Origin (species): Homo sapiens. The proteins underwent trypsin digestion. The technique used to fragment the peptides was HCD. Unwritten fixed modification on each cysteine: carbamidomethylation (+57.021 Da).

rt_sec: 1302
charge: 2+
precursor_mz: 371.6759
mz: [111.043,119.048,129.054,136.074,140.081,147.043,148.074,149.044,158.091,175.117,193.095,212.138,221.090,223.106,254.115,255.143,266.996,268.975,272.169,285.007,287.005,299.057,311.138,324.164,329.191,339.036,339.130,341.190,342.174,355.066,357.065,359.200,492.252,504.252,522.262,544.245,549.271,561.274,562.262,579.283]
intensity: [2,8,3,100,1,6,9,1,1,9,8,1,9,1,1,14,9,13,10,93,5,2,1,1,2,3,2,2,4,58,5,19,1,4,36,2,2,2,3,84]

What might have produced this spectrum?
1. YGYSPR - firm

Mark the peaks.
136.074 -> imm Y, 158.091 -> y1-17, 175.117 -> y1, 193.095 -> a2, 221.090 -> b2, 255.143 -> y2-17, 272.169 -> y2, 341.190 -> y3-18, 342.174 -> y3-17, 359.200 -> y3, 504.252 -> y4-18, 522.262 -> y4, 561.274 -> y5-18, 562.262 -> y5-17, 579.283 -> y5

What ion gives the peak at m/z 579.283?
m/z 579.283 represents y5, namely the last 5 residues (GYSPR), charge 1+.

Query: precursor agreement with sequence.
By calculation the m/z is 371.6796, which means an error of -9.9 ppm.

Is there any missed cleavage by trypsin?
The peptide contains none.

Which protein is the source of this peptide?
Spindle and kinetochore-associated protein 3 (SKA3, Q8IX90), residues 100 to 105.